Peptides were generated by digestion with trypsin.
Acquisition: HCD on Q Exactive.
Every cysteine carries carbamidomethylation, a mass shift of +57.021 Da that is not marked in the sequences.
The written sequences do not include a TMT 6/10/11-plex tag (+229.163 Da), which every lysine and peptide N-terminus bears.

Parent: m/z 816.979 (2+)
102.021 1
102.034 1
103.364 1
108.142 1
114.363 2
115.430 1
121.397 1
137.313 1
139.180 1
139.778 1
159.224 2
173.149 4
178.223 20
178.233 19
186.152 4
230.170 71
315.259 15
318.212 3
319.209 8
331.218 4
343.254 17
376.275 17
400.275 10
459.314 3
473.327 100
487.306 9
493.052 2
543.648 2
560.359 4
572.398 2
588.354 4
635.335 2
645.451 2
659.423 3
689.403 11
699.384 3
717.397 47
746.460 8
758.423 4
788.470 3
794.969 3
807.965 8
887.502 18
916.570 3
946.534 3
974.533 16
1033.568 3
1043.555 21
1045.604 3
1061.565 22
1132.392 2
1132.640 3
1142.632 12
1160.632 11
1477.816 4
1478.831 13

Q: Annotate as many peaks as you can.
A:
y1 +K: 376.275
y2 +P: 473.327
y3 +V: 572.398
y4 +S: 659.423
y5 +S: 746.460
y7 +VA: 916.570
y8 +E: 1045.604
b1 +L: 343.254
b2 +G: 400.275
b3 +S: 487.306
b4 +T: 588.354
b5 +E: 717.397
b7 +VA: 887.502
b8 +S: 974.533
b9 +S: 1061.565
b10 +V: 1160.632
b5-H2O: 699.384
b9-H2O: 1043.555
b10-H2O: 1142.632
a1: 315.259
a3: 459.314
a4: 560.359
a5: 689.403
a8: 946.534
a9: 1033.568
a10: 1132.640
whole tag: 230.170

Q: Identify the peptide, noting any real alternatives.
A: LGSTEVASSVPK (0.99)

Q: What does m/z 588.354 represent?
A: At m/z 588.354 the ion is b4, which denotes the first 4 residues (LGST), charge 1+.

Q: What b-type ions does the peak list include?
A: b1, b2, b3, b4, b5, b7, b8, b9 and b10.

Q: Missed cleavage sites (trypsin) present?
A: It has none.

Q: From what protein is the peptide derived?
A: YTH domain-containing family protein (Ythdf2, Q1JU70), residues 194 to 205.